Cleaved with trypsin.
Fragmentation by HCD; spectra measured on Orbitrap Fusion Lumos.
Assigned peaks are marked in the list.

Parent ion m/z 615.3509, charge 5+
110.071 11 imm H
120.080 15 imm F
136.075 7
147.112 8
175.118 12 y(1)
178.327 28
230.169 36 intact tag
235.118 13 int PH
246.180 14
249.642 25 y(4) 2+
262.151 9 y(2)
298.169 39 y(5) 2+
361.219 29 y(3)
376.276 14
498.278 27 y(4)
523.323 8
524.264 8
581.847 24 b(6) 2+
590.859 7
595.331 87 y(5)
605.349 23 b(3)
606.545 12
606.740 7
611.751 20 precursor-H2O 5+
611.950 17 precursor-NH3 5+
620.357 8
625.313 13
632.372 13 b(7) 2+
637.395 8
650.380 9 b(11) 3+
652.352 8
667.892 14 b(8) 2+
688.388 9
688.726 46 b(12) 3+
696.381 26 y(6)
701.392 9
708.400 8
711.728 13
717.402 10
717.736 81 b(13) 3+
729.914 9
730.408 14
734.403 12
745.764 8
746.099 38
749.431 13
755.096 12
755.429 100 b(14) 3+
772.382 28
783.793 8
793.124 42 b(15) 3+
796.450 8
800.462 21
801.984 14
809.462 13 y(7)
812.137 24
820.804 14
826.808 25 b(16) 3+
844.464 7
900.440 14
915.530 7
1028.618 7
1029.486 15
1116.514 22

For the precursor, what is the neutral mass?
3071.718 Da = 5 × (m/z − 1.00728).

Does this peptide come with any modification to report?
Yes. Modification entry: a TMT 6/10/11-plex tag on the N-terminus, a TMT 6/10/11-plex tag on K6 and a TMT 6/10/11-plex tag on K11.

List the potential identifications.
[TMT6plex]-IFDEAK[TMT6plex]TAQEK[TMT6plex]DSLITPHVSR - 99%

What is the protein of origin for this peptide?
RANBP2-like and GRIP domain-containing protein 1 (RGPD1, P0DJD0), residues 1444 to 1464; number of other genes with the same peptide: 6.